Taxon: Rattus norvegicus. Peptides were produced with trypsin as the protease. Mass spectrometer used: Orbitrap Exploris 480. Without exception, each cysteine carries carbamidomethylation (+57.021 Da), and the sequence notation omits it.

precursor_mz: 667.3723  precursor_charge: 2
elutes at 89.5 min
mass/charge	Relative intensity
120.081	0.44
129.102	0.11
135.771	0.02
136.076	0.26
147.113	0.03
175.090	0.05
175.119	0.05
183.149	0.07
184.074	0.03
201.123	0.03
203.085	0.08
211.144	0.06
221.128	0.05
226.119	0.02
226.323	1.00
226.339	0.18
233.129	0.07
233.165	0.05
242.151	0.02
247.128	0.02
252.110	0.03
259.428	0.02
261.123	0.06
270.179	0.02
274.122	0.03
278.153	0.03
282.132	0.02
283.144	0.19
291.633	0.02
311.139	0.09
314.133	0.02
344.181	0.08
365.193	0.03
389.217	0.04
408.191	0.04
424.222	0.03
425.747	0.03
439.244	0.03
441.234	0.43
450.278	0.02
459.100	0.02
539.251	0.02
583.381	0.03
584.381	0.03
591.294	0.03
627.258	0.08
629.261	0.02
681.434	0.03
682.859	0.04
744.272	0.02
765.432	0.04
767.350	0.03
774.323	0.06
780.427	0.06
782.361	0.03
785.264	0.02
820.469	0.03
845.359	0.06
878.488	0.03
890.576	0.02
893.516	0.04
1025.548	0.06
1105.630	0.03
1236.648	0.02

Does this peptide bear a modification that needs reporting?
Nope.

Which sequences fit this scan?
YFIDKLLPPID
Confidence: 99%

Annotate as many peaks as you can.
120.081 = imm(F) | 136.076 = imm(Y) | 247.128 = y(2) | 283.144 = a(2) | 311.139 = b(2) | 344.181 = y(3) | 424.222 = b(3) | 441.234 = y(4) | 539.251 = b(4) | 780.427 = b(6) | 893.516 = b(7)
Likely co-fragmented peptide: HNIM[Oxidation]DFAMPYFIQVMK (3+), giving 147.113 = y(1) | 252.110 = b(2) | 278.153 = y(2) | 365.193 = b(3) | 627.258 = b(5) | 765.432 = y(6) | 774.323 = b(6) | 845.359 = b(7) | 1025.548 = y(8)